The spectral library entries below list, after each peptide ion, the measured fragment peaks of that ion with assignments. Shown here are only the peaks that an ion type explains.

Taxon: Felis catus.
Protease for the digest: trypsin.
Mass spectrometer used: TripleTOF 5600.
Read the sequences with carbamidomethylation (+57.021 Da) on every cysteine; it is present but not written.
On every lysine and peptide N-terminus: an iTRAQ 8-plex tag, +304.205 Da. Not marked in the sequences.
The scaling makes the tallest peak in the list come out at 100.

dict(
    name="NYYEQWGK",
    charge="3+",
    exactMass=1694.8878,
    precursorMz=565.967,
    mz=[136.077,159.093,305.211,419.252,451.317,508.335,554.328,582.316,677.386,694.417,717.381,745.378,874.422,1002.483],
    intensity=[94,71,20,100,53,59,36,64,6,14,13,23,16,15],
    ann=["imm. Y","imm. W","intact tag","b1","y1","y2","a2","b2","y3-NH3","y3","a3","b3","b4","b5"]
)
Est. probability: 0.99

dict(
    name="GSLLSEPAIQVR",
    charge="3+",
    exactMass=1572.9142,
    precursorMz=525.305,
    mz=[102.055,158.092,169.098,175.119,282.178,305.210,362.229,385.222,402.248,431.250,449.263,515.333,534.349,544.333,562.344,586.372,666.383,675.442,683.419,744.470,899.486],
    intensity=[11,28,35,40,9,20,33,10,14,38,87,35,24,30,82,27,11,18,100,17,14],
    ann=["imm. E","y1-NH3","int(PA)","y1","int(PAI)","intact tag","b1","y3-NH3","y3","b2-H2O","b2","y4","a3","b3-H2O","b3","y5","y6-NH3","b4","y6","b5-H2O","y8"]
)
Est. probability: 0.90

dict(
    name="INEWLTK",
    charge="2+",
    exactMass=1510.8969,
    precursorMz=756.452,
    mz=[159.091,305.209,390.300,418.292,430.173,451.315,532.334,552.362,633.380,661.379,665.455,847.452,851.513,960.539,980.569,1043.585,1061.590,1094.611,1511.900],
    intensity=[4,13,5,27,3,15,15,14,2,18,8,13,7,10,3,3,4,22,100],
    ann=["imm. W","intact tag","a1","b1","int(NEW)","y1","b2","y2","a3","b3","y3","b4","y4","b5","y5","b6-H2O","b6","y6","parent"]
)
Est. probability: 0.99

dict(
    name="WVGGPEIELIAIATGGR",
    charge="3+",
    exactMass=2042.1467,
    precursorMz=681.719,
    mz=[157.135,158.093,175.120,185.128,215.138,227.102,243.136,272.136,289.165,373.186,390.210,461.248,463.297,491.289,574.331,590.370,628.351,645.363,647.388,704.399,758.440,871.538,930.503,1043.601,1172.627,1285.727],
    intensity=[10,9,15,12,12,20,13,9,16,15,33,40,8,49,52,23,6,98,13,47,26,16,100,6,41,14],
    ann=["int(IA-CO)","y1-NH3","y1","int(IA)","int(EI-CO)","int(PE)","int(EI)","y3-NH3","y3","y4-NH3","y4","y5","a1","b1","y6","b2","y7-NH3","y7","b3","b4","y8","y9","b6","b7","b8","b9"]
)
Est. probability: 0.99

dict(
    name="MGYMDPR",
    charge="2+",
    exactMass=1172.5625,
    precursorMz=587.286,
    mz=[136.077,175.119,254.161,272.172,305.213,493.280,656.333,787.380,902.408],
    intensity=[3,21,4,100,3,7,6,4,21],
    ann=["imm. Y","y1","y2-H2O","y2","intact tag","b2","b3","b4","b5"]
)
Est. probability: 0.98

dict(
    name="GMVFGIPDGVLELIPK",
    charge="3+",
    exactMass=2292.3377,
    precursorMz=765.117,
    mz=[270.107,305.210,362.240,369.176,451.325,465.277,493.278,548.368,592.332,739.398,796.418,909.500,1121.589,1277.688],
    intensity=[13,12,6,16,12,10,11,100,13,6,24,21,8,17],
    ann=["int(PDG)","intact tag","b1","int(PDGV)","y1","a2","b2","y2","b3","b4","b5","b6","b8","b10"]
)
Est. probability: 0.99